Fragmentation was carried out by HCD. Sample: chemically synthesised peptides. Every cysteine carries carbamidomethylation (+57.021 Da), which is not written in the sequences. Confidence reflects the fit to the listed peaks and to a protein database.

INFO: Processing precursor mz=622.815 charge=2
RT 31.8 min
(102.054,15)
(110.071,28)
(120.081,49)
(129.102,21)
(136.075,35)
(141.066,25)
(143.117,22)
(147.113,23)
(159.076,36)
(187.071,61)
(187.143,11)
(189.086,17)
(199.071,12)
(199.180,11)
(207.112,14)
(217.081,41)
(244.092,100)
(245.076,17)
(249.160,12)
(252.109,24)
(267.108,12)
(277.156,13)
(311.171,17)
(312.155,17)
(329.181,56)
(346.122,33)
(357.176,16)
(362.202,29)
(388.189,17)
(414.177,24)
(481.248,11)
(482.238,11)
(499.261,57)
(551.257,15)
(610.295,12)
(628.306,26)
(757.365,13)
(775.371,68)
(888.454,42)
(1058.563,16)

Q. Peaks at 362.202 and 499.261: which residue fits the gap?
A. Delta = 137.059; match: histidine (H) (residue mass 137.059).

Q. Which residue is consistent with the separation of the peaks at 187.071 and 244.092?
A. The spacing comes out at 57.021. That corresponds to glycine (G), residue mass 57.021.

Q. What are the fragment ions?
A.
  147.113 y1 +K
  362.202 y3 +NT
  499.261 y4 +H
  628.306 y5 +E
  775.371 y6 +F
  388.189 y6 2+
  888.454 y7 +I
  1058.563 y9 +GL
  187.071 b2 +GE
  244.092 b3 +G
  357.176 b4 +L
  129.102 y1-H2O
  481.248 y4-H2O
  482.238 y4-NH3
  610.295 y5-H2O
  757.365 y6-H2O
  159.076 a2
  329.181 a4
  252.109 HN internal
  267.108 EH internal
  414.177 FEH internal
  102.054 Imm-E
  110.071 Imm-H
  120.081 Imm-F

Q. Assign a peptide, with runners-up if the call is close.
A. GEGLIFEHNTK
Assignment confidence: almost certain

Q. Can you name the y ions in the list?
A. y1, y3, y4, y5, y6, y7 and y9.